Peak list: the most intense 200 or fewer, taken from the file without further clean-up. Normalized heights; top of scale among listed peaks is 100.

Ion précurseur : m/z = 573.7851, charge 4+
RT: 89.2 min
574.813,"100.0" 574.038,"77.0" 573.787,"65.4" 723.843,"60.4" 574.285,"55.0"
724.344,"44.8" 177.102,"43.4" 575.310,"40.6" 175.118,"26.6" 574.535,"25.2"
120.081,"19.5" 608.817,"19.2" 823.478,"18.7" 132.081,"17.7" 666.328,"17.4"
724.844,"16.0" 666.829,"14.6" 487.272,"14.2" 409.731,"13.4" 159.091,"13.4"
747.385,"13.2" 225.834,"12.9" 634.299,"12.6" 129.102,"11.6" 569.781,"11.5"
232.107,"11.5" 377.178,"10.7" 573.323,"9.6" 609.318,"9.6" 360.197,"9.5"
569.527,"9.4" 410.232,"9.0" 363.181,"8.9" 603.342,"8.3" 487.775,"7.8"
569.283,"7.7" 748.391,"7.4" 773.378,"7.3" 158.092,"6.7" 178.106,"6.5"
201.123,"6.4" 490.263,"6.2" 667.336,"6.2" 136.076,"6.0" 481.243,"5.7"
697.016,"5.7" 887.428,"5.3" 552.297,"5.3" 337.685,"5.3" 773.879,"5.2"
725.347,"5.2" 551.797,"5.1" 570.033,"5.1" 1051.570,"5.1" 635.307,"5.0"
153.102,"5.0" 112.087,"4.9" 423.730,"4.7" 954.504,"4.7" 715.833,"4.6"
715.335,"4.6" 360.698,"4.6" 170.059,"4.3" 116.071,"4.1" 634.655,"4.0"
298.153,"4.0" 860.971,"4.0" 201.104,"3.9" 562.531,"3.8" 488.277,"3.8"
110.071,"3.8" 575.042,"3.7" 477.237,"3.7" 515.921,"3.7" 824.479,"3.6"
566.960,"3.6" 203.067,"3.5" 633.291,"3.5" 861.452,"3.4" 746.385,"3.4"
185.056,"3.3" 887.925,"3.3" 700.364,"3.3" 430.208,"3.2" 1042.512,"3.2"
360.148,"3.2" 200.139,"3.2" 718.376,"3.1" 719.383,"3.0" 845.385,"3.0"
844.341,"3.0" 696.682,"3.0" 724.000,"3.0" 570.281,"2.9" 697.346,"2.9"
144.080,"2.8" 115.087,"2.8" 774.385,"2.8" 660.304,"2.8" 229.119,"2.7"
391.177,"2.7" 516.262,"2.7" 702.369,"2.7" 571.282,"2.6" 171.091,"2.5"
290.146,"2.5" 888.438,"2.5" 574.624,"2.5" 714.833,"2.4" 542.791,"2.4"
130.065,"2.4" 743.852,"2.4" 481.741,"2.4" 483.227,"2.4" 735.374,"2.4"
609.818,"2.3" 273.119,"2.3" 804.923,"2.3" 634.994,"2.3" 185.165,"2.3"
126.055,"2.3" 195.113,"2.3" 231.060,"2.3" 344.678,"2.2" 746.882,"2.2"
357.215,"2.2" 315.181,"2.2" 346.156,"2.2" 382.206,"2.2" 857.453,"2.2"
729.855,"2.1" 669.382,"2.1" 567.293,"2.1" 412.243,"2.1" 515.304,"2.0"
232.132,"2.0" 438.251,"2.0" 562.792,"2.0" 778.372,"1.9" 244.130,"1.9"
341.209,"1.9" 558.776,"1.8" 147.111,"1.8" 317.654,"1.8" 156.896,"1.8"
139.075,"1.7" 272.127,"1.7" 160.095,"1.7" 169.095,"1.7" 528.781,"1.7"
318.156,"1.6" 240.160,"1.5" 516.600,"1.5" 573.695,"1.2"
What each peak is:
112.087,immonium R-NH3
120.081,immonium F
158.092,y1-NH3
159.091,immonium W
160.095,immonium W iso1
175.118,y1
177.102,a1
178.106,a1 iso1
185.056,internal-SD-H2O
201.123,internal-IS
203.067,internal-SD
229.119,internal-DI
231.060,internal-DD
244.130,internal-KD
273.119,y2-NH3
290.146,y2
315.181,internal-WK
317.654,b4²⁺
357.215,internal-KDI
360.148,y3-NH3
363.181,a2
377.178,y3
391.177,b2
423.730,b6²⁺
430.208,internal-WKD
481.243,b7²⁺
481.741,b7²⁺ iso1
487.272,y8²⁺
487.775,y8²⁺ iso1
488.277,y8²⁺ iso2
490.263,y4
515.921,y13³⁺
542.791,y9-H2O²⁺
551.797,y9²⁺
552.297,y9²⁺ iso1
569.283,p-H2O⁴⁺
569.527,p-NH3⁴⁺
569.781,p-NH3⁴⁺ iso1
570.033,p-NH3⁴⁺ iso2
570.281,p-NH3⁴⁺ iso3
573.787,p⁴⁺
574.038,p⁴⁺ iso1
574.285,p⁴⁺ iso2
574.535,p⁴⁺ iso3
603.342,y5
608.817,y10²⁺
609.318,y10²⁺ iso1
609.818,y10²⁺ iso2
634.299,b4
634.655,y16³⁺
634.994,y16³⁺ iso1
635.307,b4 iso1
660.304,b10²⁺
666.328,y11²⁺
666.829,y11²⁺ iso1
667.336,y11²⁺ iso2
696.682,y17³⁺
697.016,y17³⁺ iso1
697.346,y17³⁺ iso2
700.364,y6-H2O
714.833,y12-H2O²⁺
715.335,y12-NH3²⁺
715.833,y12-NH3²⁺ iso1
718.376,y6
719.383,a5
723.843,y12²⁺
724.344,y12²⁺ iso1
724.844,y12²⁺ iso2
725.347,y12²⁺ iso3
747.385,b5
748.391,b5 iso1
773.378,y13²⁺
773.879,y13²⁺ iso1
774.385,y13²⁺ iso2
845.385,b13²⁺
857.453,y7-NH3
887.428,y15²⁺
887.925,y15²⁺ iso1
Peptide call: [Carbamidomethyl]-FWKDIVDDNEVRDLISDR
Confidence in the match: likely, 80%
Other contenders: other (long shot, 20%)
Precursor neutral mass: 2291.111 Da

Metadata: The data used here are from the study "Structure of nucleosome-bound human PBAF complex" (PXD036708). Species: Homo sapiens. Sample conditions: strain: Expi293F; material: purified recombinant PBAF complex bound to acetylated nucleosome; treatment: DSS cross-linking with ADP-BeF3. The enzyme used for digestion was trypsin. The peptide ions were fragmented by HCD; the mass spectrometer was Q Exactive.